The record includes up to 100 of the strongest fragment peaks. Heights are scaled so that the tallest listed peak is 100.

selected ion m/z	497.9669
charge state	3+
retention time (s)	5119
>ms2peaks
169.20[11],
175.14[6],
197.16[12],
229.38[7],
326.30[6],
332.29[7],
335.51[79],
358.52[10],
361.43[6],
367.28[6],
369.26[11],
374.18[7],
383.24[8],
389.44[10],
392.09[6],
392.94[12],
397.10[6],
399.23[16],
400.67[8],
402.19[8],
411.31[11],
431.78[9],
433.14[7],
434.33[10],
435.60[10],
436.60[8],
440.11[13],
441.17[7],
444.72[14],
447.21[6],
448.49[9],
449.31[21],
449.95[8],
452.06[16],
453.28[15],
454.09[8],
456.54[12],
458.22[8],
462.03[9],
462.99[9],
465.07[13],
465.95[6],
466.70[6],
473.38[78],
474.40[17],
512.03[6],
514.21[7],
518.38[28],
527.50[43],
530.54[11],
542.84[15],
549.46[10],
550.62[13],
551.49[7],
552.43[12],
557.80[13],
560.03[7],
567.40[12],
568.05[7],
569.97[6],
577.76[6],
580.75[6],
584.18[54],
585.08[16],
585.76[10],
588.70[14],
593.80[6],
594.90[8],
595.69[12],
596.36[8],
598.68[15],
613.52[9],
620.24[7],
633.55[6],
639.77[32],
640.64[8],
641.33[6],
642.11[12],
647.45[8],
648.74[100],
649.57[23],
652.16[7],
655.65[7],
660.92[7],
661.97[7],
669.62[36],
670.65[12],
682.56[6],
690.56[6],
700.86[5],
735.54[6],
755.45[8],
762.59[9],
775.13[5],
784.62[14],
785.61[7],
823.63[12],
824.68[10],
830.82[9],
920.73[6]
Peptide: PVELGVIDPVAVKR
Est. probability: 99%
Other contenders: n/a
PTMs: none
Formula: C68H118N18O19
Share of listed intensity explained: 41%
Bond coverage: 9 of 13
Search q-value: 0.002
Organism: Haloferax volcanii
Neutral mass: 1490.879 Da
Peptide ends: one end was not made by the enzyme
Assigned peaks: y(1) 175.14; y(4) 473.38; y(6) 669.62; y(6)^2 335.51; y(7) 784.62; y(7)^2 392.94; y(8)^2 449.31; y(10)^2 527.50; y(11)^2 584.18; y(12)^2 648.74; b(2) 197.16; b(3) 326.30; b(8) 823.63; b(9) 920.73; a(2) 169.20; b(12)^2 or b(6) 595.69; y(4) M+1 474.40; y(6) M+1 670.65; y(7) M+1 785.61

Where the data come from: Organism of origin: Haloferax volcanii. Recorded for this sample: material: cytoplasmic extract, nickel affinity eluate; extract: His6-tag co-affinity isolation, tryptic digest. The peptides come from proteins digested with trypsin. Fragment spectra were generated by CID and measured on LTQ Orbitrap Velos. Low-resolution MS/MS; allow 0.5 m/z on fragment masses.